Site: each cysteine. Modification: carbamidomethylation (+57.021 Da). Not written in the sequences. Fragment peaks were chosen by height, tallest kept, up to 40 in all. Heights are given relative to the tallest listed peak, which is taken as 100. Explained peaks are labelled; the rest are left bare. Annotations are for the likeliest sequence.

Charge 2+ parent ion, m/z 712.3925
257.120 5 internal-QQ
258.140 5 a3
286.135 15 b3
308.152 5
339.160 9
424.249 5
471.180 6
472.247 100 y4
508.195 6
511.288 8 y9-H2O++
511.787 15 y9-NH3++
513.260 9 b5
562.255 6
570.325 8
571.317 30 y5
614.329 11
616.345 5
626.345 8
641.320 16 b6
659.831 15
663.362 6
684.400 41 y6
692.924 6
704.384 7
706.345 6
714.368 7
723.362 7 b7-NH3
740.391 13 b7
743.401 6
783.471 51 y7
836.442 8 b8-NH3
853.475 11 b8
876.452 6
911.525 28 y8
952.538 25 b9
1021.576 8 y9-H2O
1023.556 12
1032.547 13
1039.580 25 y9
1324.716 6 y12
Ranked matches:
1. VGEVQQVLVPAER [very high, 99%]
PTMs: none; Theoretical neutral mass: 1422.7831 Da; Error: -8.9 ppm; Bond coverage: 8 of 12; Protein match: Laminin subunit beta-3 (Lamb3, Q61087); Position in protein: 1011-1023

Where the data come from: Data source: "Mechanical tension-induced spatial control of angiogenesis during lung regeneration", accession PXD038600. Material from Mus musculus was analysed. Decellularized lung ECM solubilized in SDS/Tris/DTT, sonicated, cleaned by stacking gel, 200 µg protein reduced, alkylated, trypsin-digested, C18-desalted; LC-MS/MS on Q Exactive HF. Peptides were generated by digestion with trypsin. Tandem mass spectra were obtained on Q Exactive HF.